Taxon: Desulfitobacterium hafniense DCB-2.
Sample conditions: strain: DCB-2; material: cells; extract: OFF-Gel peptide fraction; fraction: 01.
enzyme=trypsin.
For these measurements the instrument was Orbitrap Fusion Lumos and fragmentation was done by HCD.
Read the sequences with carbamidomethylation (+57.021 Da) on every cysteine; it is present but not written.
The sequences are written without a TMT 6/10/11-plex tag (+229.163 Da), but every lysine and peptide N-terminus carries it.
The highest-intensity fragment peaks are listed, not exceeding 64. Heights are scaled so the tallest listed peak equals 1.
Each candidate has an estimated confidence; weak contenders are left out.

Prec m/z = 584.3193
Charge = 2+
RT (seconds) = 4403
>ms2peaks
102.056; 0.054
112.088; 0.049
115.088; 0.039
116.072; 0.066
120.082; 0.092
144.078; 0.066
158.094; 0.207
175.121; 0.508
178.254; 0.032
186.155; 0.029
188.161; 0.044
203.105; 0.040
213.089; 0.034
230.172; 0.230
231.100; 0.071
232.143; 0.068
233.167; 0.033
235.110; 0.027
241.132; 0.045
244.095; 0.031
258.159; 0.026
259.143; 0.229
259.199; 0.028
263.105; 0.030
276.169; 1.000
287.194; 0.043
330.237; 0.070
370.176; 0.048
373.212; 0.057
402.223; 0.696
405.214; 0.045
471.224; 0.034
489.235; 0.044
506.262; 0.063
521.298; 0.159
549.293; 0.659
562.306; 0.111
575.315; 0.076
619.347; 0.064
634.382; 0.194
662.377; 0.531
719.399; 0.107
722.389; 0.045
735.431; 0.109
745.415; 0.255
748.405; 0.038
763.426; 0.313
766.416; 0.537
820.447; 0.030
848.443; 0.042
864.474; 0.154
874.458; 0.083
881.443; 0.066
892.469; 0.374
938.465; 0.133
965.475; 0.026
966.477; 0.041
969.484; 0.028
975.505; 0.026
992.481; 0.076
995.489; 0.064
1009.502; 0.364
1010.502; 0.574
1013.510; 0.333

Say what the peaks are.
175.121 [y1 +R], 276.169 [y2 +T], 405.214 [y3 +E], 506.262 [y4 +T], 619.347 [y5 +L], 766.416 [y6 +F], 881.443 [y7 +D], 287.194 [b1 +G], 402.223 [b2 +D], 549.293 [b3 +F], 662.377 [b4 +L], 763.426 [b5 +T], 892.469 [b6 +E], 158.094 [y1-NH3], 258.159 [y2-H2O], 259.143 [y2-NH3], 489.235 [y4-NH3], 748.405 [y6-H2O], 745.415 [b5-H2O], 874.458 [b6-H2O], 975.505 [b7-H2O], 259.199 [a1], 521.298 [a3], 634.382 [a4], 735.431 [a5], 864.474 [a6], 575.315 [p-H2O 2+], 203.105 [int(TE-CO)], 213.089 [int(TE-H2O)], 231.100 [int(TE)], 235.110 [int(DF-CO)], 263.105 [int(DF)], 102.056 [immonium E], 112.088 [immonium R-NH3], 120.082 [immonium F], 230.172 [whole tag]

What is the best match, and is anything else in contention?
GDFLTETR 99%

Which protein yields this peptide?
Large ribosomal subunit assembly factor BipA (bipA, B8FWE0), residues 454 to 461.

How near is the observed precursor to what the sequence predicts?
m/z calculated: 584.3140. Resulting error: +9.1 ppm.